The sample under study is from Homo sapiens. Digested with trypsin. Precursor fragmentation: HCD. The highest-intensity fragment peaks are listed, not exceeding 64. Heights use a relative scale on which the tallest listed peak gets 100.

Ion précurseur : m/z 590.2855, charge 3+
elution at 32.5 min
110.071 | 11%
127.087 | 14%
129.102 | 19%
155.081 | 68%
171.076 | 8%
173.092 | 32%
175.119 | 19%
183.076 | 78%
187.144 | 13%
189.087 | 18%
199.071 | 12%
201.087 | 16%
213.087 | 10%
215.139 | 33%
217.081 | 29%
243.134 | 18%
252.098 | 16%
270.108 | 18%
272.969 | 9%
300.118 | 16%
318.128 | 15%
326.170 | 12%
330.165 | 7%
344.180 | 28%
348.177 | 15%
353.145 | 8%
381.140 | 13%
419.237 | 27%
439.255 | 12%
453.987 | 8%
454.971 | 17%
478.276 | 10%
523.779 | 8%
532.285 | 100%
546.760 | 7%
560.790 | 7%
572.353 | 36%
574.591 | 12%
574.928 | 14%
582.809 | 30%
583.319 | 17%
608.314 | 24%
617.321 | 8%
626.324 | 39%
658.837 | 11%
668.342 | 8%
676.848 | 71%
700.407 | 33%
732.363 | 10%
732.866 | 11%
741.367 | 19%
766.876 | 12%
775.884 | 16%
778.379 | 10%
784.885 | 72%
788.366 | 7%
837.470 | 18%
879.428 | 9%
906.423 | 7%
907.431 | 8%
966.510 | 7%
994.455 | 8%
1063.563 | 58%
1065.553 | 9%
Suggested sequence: [+42.0106]-SASETSTPEHQGGGLLR (99%)
Modified residues: acetylation on the N-terminus
Formula: C72H117N23O29
Precursor mass error: -2.3 ppm
Explained intensity: 62%
Protein: Fibronectin type III domain-containing protein 5 (FNDC5, Q8NAU1)
Protein positions: 241-257
Species: Homo sapiens
Fragment annotation:
110.071 | 11% (Imm-H)
127.087 | 14% (unknown)
129.102 | 19% (unknown)
155.081 | 68% (unknown)
171.076 | 8% (internal-TS-H2O)
173.092 | 32% (a2)
175.119 | 19% (y1)
183.076 | 78% (b2-H2O)
187.144 | 13% (unknown)
189.087 | 18% (internal-TS)
199.071 | 12% (internal-SE-H2O)
201.087 | 16% (b2)
213.087 | 10% (unknown)
215.139 | 33% (unknown)
217.081 | 29% (internal-SE)
243.134 | 18% (unknown)
252.098 | 16% (unknown)
270.108 | 18% (b3-H2O)
272.969 | 9% (unknown)
300.118 | 16% (internal-SET-H2O)
318.128 | 15% (internal-SET)
326.170 | 12% (unknown)
330.165 | 7% (unknown)
344.180 | 28% (unknown)
348.177 | 15% (unknown)
353.145 | 8% (unknown)
381.140 | 13% (unknown)
419.237 | 27% (y8++)
439.255 | 12% (unknown)
453.987 | 8% (unknown)
454.971 | 17% (unknown)
478.276 | 10% (unknown)
523.779 | 8% (unknown)
532.285 | 100% (y10++)
546.760 | 7% (unknown)
560.790 | 7% (unknown)
572.353 | 36% (y6)
574.591 | 12% (unknown)
574.928 | 14% (unknown)
582.809 | 30% (y11++)
583.319 | 17% (unknown)
608.314 | 24% (unknown)
617.321 | 8% (y12-H2O++)
626.324 | 39% (y12++)
658.837 | 11% (unknown)
668.342 | 8% (unknown)
676.848 | 71% (y13++)
700.407 | 33% (y7)
732.363 | 10% (y14-H2O++)
732.866 | 11% (y14-H2O++ isotope)
741.367 | 19% (y14++)
766.876 | 12% (unknown)
775.884 | 16% (y15-H2O++)
778.379 | 10% (unknown)
784.885 | 72% (y15++)
788.366 | 7% (unknown)
837.470 | 18% (y8)
879.428 | 9% (unknown)
906.423 | 7% (unknown)
907.431 | 8% (unknown)
966.510 | 7% (y9)
994.455 | 8% (unknown)
1063.563 | 58% (y10)
1065.553 | 9% (unknown)